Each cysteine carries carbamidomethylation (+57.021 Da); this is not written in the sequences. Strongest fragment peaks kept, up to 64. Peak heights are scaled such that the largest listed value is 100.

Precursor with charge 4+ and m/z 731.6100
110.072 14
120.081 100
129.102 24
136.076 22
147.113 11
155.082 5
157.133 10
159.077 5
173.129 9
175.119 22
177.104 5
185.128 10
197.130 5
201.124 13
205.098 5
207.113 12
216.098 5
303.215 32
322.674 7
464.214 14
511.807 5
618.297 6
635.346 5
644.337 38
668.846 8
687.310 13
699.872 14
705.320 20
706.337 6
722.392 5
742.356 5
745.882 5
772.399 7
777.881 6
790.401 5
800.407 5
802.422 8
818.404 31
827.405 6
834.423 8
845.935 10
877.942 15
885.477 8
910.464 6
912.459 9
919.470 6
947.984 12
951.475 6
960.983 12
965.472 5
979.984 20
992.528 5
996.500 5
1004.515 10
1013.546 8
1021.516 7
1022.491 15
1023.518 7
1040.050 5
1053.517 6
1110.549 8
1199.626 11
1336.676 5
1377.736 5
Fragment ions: 175.119 is y_1; 303.215 is y_2; 644.337 is y_5; 322.674 is y_5++; 772.399 is y_6; 885.477 is y_7; 1013.546 is y_8; 1199.626 is y_9; 1336.676 is y_10; 668.846 is y_10++; 742.356 is y_11++; 777.881 is y_12++; 834.423 is y_13++; 877.942 is y_14++; 951.475 is y_15++; 979.984 is y_16++; 1053.517 is y_17++; 464.214 is b_4; 618.297 is b_6; 705.320 is b_7; 818.404 is b_8; 965.472 is b_9; 1022.491 is b_10; 996.500 is y_8-NH3; 745.882 is y_12-CH4SO++; 802.422 is y_13-CH4SO++; 845.935 is y_14-CH4SO++; 919.470 is y_15-CH4SO++; 947.984 is y_16-CH4SO++; 1021.516 is y_17-CH4SO++; 687.310 is b_7-H2O; 800.407 is b_8-H2O; 155.082 is int PG; 157.133 is int LA-CO; 173.129 is int SL-CO; 177.104 is int FG-CO; 185.128 is int LA; 201.124 is int SL; 205.098 is int FG; 110.072 is immonium H; 120.081 is immonium F; 136.076 is immonium Y
Sequences that fit: {"KYGDPGSLFGFSLAM[Oxidation]HWQLQPEDKR": "confident, 99%"}
Modified residues: oxidation on M15 | Monoisotopic mass: 2922.4123 Da | Precursor mass error: -0.5 ppm | Explained intensity: 77% | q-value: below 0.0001 | Residues whose order the peaks leave open: K1-D4, P5-G6, P21-D23

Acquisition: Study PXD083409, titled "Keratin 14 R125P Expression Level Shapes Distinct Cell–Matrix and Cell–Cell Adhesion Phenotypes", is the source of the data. Biological source: Homo sapiens. Recorded for this sample: material: integrin adhesion complexes from keratinocytes; time: 72 h culture; extract: DTBP-crosslinked integrin adhesion complex isolation, in-gel trypsin digestion. Protease for the digest: trypsin. Source instrument: Q Exactive HF.